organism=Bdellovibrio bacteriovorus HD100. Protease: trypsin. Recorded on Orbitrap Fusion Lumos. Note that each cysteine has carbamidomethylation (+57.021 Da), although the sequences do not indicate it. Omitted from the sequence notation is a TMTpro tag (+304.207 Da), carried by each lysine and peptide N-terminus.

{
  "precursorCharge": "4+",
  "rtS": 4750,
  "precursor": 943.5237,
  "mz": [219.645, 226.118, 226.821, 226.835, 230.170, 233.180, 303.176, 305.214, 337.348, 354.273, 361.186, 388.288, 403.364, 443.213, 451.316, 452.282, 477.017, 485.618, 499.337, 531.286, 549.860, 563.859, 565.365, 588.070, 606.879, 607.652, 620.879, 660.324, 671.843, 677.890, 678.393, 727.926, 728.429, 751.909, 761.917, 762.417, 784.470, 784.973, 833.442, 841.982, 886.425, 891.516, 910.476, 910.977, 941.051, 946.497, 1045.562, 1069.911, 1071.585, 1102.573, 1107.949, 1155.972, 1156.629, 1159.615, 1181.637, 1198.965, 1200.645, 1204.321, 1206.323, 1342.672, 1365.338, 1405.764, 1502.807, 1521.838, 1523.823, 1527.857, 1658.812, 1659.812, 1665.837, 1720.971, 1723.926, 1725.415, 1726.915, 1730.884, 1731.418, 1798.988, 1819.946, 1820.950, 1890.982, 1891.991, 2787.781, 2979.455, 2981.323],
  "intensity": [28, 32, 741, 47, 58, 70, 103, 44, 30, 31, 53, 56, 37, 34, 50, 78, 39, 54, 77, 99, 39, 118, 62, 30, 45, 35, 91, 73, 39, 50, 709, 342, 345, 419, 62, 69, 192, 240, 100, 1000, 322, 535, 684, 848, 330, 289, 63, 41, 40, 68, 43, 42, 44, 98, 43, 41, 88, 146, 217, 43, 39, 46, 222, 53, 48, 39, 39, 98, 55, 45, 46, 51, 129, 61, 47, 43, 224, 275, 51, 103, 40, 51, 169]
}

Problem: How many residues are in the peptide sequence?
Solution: It has 26 residues.

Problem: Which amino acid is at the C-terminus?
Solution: Arginine (R)

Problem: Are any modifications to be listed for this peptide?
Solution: Nope.

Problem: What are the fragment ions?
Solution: y3+ 303.176, y5+ 531.286, y6+ 660.324, y8+ 886.425, y10+ 1405.764, y11+ 1502.807, y11++ 751.909, y12++ 833.442, y14+ 1819.946, y14++ 910.476, y15+ 1890.982, y18++ 1102.573, b1+ 452.282, b2+ 565.365, b3++ 499.337, b4++ 563.859, b5++ 620.879, b6++ 678.393, b7++ 727.926, b8++ 784.470, b9++ 841.982, b10++ 891.516, b11++ 941.051, b25++ 1798.988, internal APG 226.118, internal DVID 443.213, cleaved tag 305.214, b7++ 13C 728.429, b8++ 13C 784.973, y14++ 13C 910.977, y14+ 13C 1820.950, y15+ 13C 1891.991

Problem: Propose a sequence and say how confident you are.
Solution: {"FLKENDVIDVVAPGYPSKPEEVEGAR": "almost certain, 99%"}

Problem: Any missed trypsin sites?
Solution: Yes, 1: after K3.

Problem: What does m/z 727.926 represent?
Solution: m/z: 727.926 | Ion: b7++ | Description: the first 7 residues (FLKENDV), charge 2+